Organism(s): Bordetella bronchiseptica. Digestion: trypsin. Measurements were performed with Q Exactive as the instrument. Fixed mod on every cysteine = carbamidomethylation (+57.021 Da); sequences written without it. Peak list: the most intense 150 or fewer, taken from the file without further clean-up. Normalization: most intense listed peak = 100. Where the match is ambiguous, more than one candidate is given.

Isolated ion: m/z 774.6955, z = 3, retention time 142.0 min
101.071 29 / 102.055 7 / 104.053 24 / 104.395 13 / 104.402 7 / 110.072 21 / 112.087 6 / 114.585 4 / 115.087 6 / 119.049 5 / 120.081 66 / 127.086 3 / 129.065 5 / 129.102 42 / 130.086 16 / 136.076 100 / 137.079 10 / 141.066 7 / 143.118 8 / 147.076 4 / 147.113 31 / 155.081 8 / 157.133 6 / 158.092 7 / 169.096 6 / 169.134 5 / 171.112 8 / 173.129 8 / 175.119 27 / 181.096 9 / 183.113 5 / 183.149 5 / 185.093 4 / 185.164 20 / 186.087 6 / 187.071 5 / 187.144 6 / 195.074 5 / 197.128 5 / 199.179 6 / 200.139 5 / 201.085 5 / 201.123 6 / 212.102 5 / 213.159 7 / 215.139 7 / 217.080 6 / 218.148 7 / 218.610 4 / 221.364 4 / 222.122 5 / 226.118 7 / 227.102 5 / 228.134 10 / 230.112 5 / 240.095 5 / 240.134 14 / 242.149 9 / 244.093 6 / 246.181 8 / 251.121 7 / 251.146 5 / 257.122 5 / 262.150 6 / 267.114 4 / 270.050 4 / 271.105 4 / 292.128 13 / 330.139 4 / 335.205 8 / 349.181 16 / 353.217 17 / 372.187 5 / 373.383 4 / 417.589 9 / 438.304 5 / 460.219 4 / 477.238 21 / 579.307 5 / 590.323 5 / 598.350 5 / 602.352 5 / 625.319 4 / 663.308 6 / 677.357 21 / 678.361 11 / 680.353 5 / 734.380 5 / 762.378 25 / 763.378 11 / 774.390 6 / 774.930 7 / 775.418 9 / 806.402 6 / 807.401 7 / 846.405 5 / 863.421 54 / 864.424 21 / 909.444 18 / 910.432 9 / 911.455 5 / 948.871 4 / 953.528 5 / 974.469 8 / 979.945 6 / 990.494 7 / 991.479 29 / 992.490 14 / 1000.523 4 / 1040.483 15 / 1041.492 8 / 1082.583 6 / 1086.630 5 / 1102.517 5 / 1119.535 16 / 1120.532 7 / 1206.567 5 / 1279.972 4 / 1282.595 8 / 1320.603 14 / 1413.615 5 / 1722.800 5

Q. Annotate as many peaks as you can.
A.
* 101.071 = Q immonium
* 102.055 = E immonium
* 104.053 = M immonium
* 112.087 = R-NH3 immonium
* 120.081 = b2-H2O(2+)
* 129.065 = int AG
* 136.076 = Y immonium
* 137.079 = Y immonium iso1
* 158.092 = y1-NH3
* 173.129 = int SI-CO
* 175.119 = y1
* 183.113 = int SI-H2O
* 186.087 = int QG
* 187.071 = int GE
* 201.123 = int SI
* 217.080 = int ES
* 228.134 = int AGV
* 240.134 = b2-NH3
* 242.149 = int IQ
* 244.093 = int QD
* 257.122 = int QQ
* 262.150 = y2
* 292.128 = int YQ
* 349.181 = y3
* 372.187 = b3
* 460.219 = y4-NH3
* 477.238 = y4
* 590.323 = y5
* 663.308 = b6
* 677.357 = y6
* 678.361 = y6 iso1
* 734.380 = a7
* 762.378 = b7
* 763.378 = b7 iso1
* 806.402 = y7
* 846.405 = y8-NH3
* 863.421 = y8
* 864.424 = y8 iso1
* 909.444 = b8
* 991.479 = y9
* 992.490 = y9 iso1
* 1040.483 = b9
* 1041.492 = b9 iso1
* 1102.517 = y10-NH3
* 1119.535 = y10
* 1120.532 = y10 iso1
* 1282.595 = y11

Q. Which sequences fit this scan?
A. KQDYAGVFMYQQGESIQSSR
Match confidence: 99%